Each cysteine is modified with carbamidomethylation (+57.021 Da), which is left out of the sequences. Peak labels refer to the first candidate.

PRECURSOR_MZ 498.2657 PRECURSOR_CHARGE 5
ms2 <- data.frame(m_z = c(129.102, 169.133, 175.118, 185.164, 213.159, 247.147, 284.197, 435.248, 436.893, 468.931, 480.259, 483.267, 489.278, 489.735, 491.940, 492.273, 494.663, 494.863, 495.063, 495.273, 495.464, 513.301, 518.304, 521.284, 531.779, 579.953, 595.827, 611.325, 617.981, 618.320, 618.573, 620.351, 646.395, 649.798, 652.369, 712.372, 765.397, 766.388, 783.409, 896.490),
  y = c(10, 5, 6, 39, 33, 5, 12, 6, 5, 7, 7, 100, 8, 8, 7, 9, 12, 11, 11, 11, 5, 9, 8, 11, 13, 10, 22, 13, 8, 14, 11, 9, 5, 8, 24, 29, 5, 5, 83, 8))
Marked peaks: y1 +R (175.118); y4 +NTK (518.304); y5 +K (646.395); y14³⁺ (579.953); b5-NH3 (521.284); b6-NH3 (620.351); precursor-H2O⁵⁺ (494.663); precursor-NH3⁵⁺ (494.863); precursor-NH3⁵⁺ isotope (495.063)
Interpretation: QGRPVVICDKEDTETIKNTKR
Match probability: 60%
Close rivals: none
Observed mass: 2486.292 Da
Probably mixed in: VLATQPGPGR, charge 2, m/z 498.29; its peaks: b2 (213.159); b3 (284.197); y5 (483.267); b5 (513.301); y6 (611.325); y7 (712.372); y8 (783.409); y9 (896.490)

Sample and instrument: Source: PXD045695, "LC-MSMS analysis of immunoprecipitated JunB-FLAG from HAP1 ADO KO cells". Taxon: Homo sapiens. The study asks whether N-terminal cysteine proteins are acetylated by NatA or oxidised by the oxygen-sensing enzyme ADO. Here, FLAG-tagged JunB was immunoprecipitated from ADO knockout HAP1 cells treated with control siRNA or siRNA against NAA10 or NAA20, with two biological replicates each. The JunB N-terminal acetylation status was then determined by LC-MS/MS. Experimental condition: strain: HAP1; material: cells; genotype: ADO knockout, transfected with JUNB-FLAG plasmid; health: chronic myelogenous leukemia derived cell line; treatment: non-targeting control siRNA; dose: 25 nM siRNA; medium: IMDM; extract: JUNB-FLAG immunoprecipitation (Flag-Trap), Arg-C digest. How were the spectra acquired? On Orbitrap Eclipse, using HCD.